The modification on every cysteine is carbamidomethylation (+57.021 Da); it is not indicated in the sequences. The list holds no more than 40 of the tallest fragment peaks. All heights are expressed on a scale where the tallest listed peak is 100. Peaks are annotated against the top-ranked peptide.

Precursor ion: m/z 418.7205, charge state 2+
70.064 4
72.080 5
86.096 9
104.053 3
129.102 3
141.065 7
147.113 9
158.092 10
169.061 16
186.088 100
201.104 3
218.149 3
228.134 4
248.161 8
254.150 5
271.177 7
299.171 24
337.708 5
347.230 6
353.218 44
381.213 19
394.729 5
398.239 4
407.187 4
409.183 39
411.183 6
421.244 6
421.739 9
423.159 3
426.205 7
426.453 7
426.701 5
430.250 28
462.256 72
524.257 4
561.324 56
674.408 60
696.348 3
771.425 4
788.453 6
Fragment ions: -
Likeliest peptide: none found

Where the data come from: The proteins were cleaved with trypsin. Fragmentation method: CID.